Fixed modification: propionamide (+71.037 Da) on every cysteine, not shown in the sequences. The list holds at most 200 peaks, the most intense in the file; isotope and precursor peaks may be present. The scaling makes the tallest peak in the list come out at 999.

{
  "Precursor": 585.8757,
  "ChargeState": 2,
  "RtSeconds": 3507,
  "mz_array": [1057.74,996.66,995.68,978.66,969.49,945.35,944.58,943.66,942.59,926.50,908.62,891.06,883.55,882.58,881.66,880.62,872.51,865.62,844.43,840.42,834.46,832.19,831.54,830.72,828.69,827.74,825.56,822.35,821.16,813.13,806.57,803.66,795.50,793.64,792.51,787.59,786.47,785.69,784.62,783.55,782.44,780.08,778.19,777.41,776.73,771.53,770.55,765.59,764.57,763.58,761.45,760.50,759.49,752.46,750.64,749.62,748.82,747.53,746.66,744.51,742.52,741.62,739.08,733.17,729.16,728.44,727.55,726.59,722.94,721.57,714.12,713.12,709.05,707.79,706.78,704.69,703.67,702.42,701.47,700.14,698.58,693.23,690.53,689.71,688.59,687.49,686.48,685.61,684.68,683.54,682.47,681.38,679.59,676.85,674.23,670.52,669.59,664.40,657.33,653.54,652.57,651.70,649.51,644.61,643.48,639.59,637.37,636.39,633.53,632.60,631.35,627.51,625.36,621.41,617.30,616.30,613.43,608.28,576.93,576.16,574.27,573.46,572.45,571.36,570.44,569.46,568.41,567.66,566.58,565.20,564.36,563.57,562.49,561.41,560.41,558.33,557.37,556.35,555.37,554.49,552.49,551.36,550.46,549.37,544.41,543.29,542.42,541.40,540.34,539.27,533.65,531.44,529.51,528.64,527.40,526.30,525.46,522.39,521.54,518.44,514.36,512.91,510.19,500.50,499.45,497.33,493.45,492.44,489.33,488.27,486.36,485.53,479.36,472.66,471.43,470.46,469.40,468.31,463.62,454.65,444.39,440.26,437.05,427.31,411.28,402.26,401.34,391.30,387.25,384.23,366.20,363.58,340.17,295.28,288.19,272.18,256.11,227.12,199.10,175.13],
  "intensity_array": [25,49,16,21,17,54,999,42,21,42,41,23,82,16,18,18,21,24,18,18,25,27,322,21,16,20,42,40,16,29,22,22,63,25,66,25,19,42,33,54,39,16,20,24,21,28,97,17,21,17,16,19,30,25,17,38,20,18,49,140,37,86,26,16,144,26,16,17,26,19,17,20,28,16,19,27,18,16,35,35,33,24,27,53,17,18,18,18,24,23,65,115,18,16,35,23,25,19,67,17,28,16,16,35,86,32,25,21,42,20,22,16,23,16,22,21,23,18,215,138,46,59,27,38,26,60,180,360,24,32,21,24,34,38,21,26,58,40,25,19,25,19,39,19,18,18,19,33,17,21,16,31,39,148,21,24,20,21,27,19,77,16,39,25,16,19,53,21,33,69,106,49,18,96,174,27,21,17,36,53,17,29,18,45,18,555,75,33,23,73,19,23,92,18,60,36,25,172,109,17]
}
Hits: {"IILSTELIIR": "secure, 99%"}
Elemental formula: C54H99N13O15
Mass error: -1.3 ppm
Intensity explained: 30%
Backbone bonds with an ion: 9 of 9
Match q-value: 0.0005
Order not shown by the fragments: none
Fragment assignments: [(199.10, "a_2"), (227.12, "b_2"), (288.19, "y_2"), (340.17, "b_3"), (401.34, "y_3"), (427.31, "b_4"), (514.36, "y_4"), (576.93, "parent-H2O++"), (643.48, "y_5"), (644.61, "y_5 isotope"), (657.33, "b_6"), (744.51, "y_6"), (752.46, "b_7-H2O"), (770.55, "b_7"), (771.53, "b_7 isotope"), (831.54, "y_7"), (865.62, "b_8-H2O"), (883.55, "b_8"), (944.58, "y_8"), (978.66, "b_9-H2O"), (996.66, "b_9"), (1057.74, "y_9")]

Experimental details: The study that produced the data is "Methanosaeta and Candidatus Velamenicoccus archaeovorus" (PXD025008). The sample: run type: fraction series; organism: Methanosaeta and Candidatus Velamenicoccus archaeovorus (enrichment culture); material: cells; medium: methanogenic medium with limonene as carbon source; fraction: gel slice 10. The protease used was trypsin. Fragment spectra were generated by CID and measured on LTQ Orbitrap Velos. Fragment masses are of low resolution, good to about 0.5 m/z.